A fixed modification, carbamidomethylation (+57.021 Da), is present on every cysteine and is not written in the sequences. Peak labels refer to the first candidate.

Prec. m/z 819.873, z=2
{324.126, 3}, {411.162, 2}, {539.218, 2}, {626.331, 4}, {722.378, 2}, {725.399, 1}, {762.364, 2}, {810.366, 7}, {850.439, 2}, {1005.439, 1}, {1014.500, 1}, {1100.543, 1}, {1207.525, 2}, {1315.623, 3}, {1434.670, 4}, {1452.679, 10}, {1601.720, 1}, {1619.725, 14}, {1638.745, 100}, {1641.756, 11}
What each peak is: y6 = 722.378, y7 +Q = 850.439, y9 +SY = 1100.543, y11 +SQ = 1315.623, y12 +H = 1452.679, y13^2 +A = 762.364, b3 +DAH = 324.126, b4 +S = 411.162, b5 +Q = 539.218, y12-H2O = 1434.670, parent = 1638.745
Rank 1: DAHSQSYQYALAER (near certain)
Modified residues: none
Formula: C70H103N21O25
Matched intensity: 75%
Bond coverage: 7 of 13
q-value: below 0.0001
Measured neutral mass: 1637.731 Da
Order taken from the database: S6-Y7, Y9-R14

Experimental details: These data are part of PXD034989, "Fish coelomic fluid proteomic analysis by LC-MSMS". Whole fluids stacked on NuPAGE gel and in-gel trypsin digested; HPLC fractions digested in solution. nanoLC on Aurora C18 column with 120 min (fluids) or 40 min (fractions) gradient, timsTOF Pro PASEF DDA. Protease: trypsin. The mass spectrometer used for acquisition was timsTOF Pro.